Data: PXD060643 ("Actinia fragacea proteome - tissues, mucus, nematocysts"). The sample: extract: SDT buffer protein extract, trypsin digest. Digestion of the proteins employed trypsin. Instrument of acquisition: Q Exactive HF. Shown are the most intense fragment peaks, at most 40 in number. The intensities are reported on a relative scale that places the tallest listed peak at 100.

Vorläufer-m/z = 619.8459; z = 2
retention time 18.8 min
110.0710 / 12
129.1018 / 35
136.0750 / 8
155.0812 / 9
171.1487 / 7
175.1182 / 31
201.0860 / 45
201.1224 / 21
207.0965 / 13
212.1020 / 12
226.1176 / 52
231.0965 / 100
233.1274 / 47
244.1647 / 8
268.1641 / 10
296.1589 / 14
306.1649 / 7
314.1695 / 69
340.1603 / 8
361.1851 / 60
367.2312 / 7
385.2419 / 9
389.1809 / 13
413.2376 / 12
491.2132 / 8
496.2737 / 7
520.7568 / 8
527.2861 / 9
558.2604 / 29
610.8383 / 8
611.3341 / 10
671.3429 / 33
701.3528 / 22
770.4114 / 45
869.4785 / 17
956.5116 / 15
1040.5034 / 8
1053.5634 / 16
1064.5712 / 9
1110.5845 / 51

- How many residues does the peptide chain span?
  12 residues long.

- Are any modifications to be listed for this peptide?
  No, there is none to report.

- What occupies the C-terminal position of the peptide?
  R (arginine).

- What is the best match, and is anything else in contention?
  KGPSVVLGNPDR (prob. 0.99)

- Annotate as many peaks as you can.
  175.1182 y1; 558.2604 y5; 671.3429 y6; 770.4114 y7; 869.4785 y8; 956.5116 y9; 1053.5634 y10; 527.2861 y10²⁺; 1110.5845 y11; 1064.5712 b11; 610.8383 prec-H2O²⁺; 611.3341 prec-NH3²⁺

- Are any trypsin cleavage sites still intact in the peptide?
  1 missed, following K1.

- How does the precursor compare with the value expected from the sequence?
  A theoretical m/z of 619.8462 puts the error at -0.5 ppm.